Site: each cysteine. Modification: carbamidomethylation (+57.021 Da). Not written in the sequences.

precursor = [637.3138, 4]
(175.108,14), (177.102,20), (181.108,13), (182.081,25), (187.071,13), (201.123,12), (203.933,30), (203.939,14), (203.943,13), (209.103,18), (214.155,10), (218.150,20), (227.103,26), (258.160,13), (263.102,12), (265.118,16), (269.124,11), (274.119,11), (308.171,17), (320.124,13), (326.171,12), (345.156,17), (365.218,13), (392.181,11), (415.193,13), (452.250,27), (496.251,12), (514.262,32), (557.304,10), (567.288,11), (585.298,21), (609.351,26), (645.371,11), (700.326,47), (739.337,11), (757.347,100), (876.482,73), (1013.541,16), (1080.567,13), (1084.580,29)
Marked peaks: {"y2": 218.150, "y3": 365.218, "y4": 452.250, "y8": 876.482, "y9": 1013.541, "y10": 1084.580, "b3": 415.193, "b4": 514.262, "b5": 585.298, "b6": 700.326, "b7": 757.347, "y2-NH3": 201.123, "b2-NH3": 269.124, "b4-H2O": 496.251, "b5-H2O": 567.288, "b7-H2O": 739.337, "a5": 557.304, "internal AH-CO": 181.108, "internal AD": 187.071, "internal AH": 209.103, "internal FD": 263.102, "internal VAH": 308.171, "internal DGF": 320.124, "internal PDL": 326.171, "internal GTW": 345.156}
Ranked matches:
* EREVADGFDGTWVAHPDLVSFAK, probability 0.99
PTMs: none | Elemental formula: C115H168N30O36 | Precursor error: +0.9 ppm | Bonds covered: 11 of 22 | Measured neutral mass: 2545.226 Da

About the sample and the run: The digestion used trypsin. Acquisition was done on Q Exactive.